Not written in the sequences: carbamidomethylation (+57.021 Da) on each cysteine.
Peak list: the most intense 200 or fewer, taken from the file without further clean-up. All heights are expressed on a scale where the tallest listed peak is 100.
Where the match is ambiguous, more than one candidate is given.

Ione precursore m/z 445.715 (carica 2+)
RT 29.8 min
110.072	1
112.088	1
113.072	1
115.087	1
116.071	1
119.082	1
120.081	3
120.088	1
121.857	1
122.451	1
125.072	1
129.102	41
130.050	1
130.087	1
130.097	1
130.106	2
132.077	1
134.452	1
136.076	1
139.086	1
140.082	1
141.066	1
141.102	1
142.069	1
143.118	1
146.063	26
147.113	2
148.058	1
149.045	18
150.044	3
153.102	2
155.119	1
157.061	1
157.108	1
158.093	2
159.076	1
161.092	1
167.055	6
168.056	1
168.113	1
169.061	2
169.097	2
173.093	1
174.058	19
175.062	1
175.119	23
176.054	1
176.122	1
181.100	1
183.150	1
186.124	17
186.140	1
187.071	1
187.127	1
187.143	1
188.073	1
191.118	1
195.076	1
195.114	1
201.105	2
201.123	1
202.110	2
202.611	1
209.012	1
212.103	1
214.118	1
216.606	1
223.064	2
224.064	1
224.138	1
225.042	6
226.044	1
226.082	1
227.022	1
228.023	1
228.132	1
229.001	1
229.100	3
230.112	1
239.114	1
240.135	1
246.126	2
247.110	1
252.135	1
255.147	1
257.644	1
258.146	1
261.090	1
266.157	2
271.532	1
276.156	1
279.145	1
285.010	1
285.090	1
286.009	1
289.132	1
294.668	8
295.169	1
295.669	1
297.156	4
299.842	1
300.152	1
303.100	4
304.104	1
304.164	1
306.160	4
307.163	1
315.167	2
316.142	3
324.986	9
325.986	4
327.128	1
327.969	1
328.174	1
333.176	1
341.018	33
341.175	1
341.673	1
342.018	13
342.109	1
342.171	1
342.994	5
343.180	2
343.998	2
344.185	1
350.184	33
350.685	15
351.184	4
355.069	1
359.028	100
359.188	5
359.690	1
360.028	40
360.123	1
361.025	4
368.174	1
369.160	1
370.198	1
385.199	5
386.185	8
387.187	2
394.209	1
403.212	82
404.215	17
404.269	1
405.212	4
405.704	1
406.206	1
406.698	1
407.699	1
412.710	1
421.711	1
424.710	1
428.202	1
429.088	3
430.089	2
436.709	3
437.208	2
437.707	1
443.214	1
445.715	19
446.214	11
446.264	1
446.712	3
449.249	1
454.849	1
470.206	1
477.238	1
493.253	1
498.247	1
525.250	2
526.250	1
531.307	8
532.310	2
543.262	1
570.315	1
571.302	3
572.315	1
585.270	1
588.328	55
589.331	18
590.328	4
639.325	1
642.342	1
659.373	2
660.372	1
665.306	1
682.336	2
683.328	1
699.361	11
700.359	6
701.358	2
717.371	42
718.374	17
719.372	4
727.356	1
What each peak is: 175.119 y1 +R, 306.160 y2 +M, 403.212 y3 +P, 531.307 y4 +K, 266.157 y4++, 588.328 y5 +G, 294.668 y5++, 717.371 y6 +E, 359.188 y6++, 174.058 b1 +(ac)-M, 303.100 b2 +E, 360.123 b3 +G, 585.270 b5 +KP, 157.108 y1-H2O, 158.093 y1-NH3, 289.132 y2-NH3, 385.199 y3-H2O, 386.185 y3-NH3, 257.644 y4-NH3++, 571.302 y5-NH3, 699.361 y6-H2O, 350.184 y6-H2O++, 285.090 b2-H2O, 342.109 b3-H2O, 470.206 b4-H2O, 146.063 a1, 436.709 parent-H2O++, 445.715 parent++, 159.076 internal EG-CO, 169.061 internal EG-H2O, 186.124 internal GK, 187.071 internal EG, 201.105 internal PM-CO, 229.100 internal PM, 297.156 internal EGK-H2O, 315.167 internal EGK, 112.088 Imm-R-NH3, 175.062 b1 isotope, 176.122 y1 isotope, 187.127 internal GK isotope, 188.073 internal EG isotope, 295.169 y5++ isotope, 295.669 y5++ 2nd isotope, 304.104 b2 isotope, 307.163 y2 isotope, 350.685 y6-H2O++ isotope, 351.184 y6-H2O++ 2nd isotope, 359.690 y6++ isotope, 387.187 y3-NH3 isotope, 404.215 y3 isotope, 437.208 parent-H2O++ isotope, 437.707 parent-H2O++ 2nd isotope, 446.214 parent++ isotope, 446.712 parent++ 2nd isotope, 532.310 y4 isotope, 589.331 y5 isotope, 700.359 y6-H2O isotope, 701.358 y6-H2O 2nd isotope, 718.374 y6 isotope, 719.372 y6 2nd isotope
Sequence: (ac)-MEGKPMR, near certain
Modified residues: acetylation on the N-terminus
Bonds covered: 6 of 6
Protein match: Kelch-like protein 20 (KLHL20, Q9Y2M5)
Taxon: Homo sapiens
Neutral mass: 889.415 Da

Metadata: The biological material was derived from Homo sapiens. Enzyme used for proteolysis: trypsin. Acquired with HCD fragmentation.